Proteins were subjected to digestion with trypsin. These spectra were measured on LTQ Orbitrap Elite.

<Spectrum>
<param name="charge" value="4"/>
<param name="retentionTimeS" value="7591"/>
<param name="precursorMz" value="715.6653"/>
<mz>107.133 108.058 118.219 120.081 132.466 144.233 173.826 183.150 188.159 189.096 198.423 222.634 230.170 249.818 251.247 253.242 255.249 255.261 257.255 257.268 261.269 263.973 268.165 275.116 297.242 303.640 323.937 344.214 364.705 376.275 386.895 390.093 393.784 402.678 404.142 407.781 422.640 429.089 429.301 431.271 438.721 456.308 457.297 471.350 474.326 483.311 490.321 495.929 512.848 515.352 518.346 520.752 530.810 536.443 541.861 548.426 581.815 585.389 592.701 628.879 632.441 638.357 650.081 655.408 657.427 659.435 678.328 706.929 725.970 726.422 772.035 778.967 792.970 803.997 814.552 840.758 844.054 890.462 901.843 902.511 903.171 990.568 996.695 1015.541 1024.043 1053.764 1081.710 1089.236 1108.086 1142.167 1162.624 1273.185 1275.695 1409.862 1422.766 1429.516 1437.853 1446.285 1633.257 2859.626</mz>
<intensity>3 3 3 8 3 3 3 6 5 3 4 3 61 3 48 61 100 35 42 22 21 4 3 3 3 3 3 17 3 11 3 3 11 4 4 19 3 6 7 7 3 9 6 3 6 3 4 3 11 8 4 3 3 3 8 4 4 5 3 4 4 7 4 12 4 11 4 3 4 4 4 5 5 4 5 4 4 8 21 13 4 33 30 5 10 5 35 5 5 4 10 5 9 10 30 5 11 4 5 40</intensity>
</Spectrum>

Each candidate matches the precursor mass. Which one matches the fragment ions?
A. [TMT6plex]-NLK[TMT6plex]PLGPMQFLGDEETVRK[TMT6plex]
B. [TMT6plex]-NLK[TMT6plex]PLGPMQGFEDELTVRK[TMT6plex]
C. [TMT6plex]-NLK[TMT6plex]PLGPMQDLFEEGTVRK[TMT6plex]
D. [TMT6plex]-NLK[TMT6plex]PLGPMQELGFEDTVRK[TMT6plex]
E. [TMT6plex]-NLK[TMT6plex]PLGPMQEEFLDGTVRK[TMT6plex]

Choose A, [TMT6plex]-NLK[TMT6plex]PLGPMQFLGDEETVRK[TMT6plex].

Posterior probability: 99%
Interpreted peaks: 120.081 [Imm-F] | 230.170 [intact tag] | 268.165 [int. PLG] | 344.214 [b1] | 376.275 [y1] | 407.781 [b3 2+] | 429.301 [a2] | 431.271 [y5 2+] | 456.308 [b4 2+] | 457.297 [b2] | 512.848 [b5 2+] | 515.352 [y2-NH3] | 581.815 [y8 2+] | 638.357 [y9 2+] | 655.408 [b8 2+] | 792.970 [b10 2+] | 814.552 [b3] | 990.568 [y6] | 1081.710 [b6] | 1162.624 [y8] | 1275.695 [y9] | 1409.862 [a9] | 1422.766 [y10] | 1437.853 [b9] | 2859.626 [parent]